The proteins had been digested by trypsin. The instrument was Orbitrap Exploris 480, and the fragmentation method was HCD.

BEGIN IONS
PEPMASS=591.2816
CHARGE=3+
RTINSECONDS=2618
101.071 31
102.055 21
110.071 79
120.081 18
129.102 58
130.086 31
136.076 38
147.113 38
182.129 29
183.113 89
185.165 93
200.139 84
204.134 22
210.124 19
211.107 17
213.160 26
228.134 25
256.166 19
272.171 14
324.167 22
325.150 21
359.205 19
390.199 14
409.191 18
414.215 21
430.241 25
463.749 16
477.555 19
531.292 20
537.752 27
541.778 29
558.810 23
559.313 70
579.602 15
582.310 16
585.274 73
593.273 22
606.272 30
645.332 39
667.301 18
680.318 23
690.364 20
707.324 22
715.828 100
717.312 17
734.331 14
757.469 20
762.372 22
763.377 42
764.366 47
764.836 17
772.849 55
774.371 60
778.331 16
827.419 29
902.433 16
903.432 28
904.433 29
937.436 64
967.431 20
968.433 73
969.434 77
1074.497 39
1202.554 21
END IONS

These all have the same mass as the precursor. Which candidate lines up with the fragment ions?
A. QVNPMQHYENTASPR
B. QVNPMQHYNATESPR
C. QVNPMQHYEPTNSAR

Option A. The number of matched b and y ions is 14 for A, 12 for B and 10 for C.

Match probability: 0.90
Ions assigned:
ion	m/z
y2	272.171
y3	359.205
y4	430.241
y5	531.292
y6	645.332
y7	774.371
y8	937.436
y9	1074.497
y9++	537.752
y10	1202.554
y11++	667.301
y12++	715.828
y12+++	477.555
y13++	772.849
b2	228.134
y10-NH3++	593.273
b2-H2O	210.124
b2-NH3	211.107
b3-H2O	324.167
b3-NH3	325.150
b6-H2O	680.318
b7-H2O++	409.191
a1	101.071
a2	200.139
precursor-H2O+++	585.274
imm(E)	102.055
imm(H)	110.071
imm(Y)	136.076